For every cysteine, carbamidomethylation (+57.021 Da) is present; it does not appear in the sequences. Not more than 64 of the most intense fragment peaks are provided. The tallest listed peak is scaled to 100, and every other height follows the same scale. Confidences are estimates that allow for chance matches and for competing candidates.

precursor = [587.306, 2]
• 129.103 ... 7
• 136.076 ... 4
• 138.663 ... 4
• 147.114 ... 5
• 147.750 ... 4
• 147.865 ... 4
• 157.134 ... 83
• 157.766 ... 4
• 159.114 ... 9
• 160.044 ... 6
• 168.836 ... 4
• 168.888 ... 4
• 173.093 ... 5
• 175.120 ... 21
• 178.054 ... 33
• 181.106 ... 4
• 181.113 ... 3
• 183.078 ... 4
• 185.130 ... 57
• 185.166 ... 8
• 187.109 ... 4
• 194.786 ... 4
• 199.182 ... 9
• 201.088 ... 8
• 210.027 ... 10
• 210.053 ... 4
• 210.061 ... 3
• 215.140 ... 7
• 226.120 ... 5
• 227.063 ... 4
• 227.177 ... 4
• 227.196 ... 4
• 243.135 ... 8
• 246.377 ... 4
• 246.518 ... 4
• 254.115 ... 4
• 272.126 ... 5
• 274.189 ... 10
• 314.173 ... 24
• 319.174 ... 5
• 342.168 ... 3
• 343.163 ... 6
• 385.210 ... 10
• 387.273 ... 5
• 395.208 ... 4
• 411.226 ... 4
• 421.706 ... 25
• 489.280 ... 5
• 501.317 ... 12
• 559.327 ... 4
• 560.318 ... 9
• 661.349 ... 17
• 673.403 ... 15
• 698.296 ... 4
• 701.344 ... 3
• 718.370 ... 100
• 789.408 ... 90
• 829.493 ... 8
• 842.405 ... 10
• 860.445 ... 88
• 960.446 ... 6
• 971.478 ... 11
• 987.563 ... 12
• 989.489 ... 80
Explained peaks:
157.134 → a2
173.093 → EA-28 internal
175.120 → y1
183.078 → EA-18 internal
185.130 → b2
201.088 → EA internal
215.140 → LE-28 internal
243.135 → LE internal
254.115 → EAA-18 internal
272.126 → EAA internal
274.189 → y2
314.173 → b3
385.210 → b4
387.273 → y3
395.208 → y7^2
501.317 → y4
661.349 → y5
701.344 → y6-17
718.370 → y6
789.408 → y7
860.445 → y8
971.478 → y9-18
989.489 → y9
Assignment: ALEAAGCNIVR
Conf.: 99%
Also possible: n/a
PTMs: only the fixed ones | Intensity explained: 71% | Bond coverage: 9 of 10 | Neutral mass: 1172.597 Da | Residues the ladder does not order: A1-L2

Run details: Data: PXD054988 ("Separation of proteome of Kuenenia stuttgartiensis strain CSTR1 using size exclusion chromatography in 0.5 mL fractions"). The sample was prepared from Candidatus Kuenenia stuttgartensis. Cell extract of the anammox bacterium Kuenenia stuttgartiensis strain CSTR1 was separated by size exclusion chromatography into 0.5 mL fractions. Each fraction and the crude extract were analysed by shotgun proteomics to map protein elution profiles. Experimental condition: run type: fraction series; strain: CSTR1; material: cell extract; extract: size exclusion fraction F4 (0.5 mL); fraction: F4. Digestion enzyme: trypsin. Setup: Orbitrap Fusion, HCD.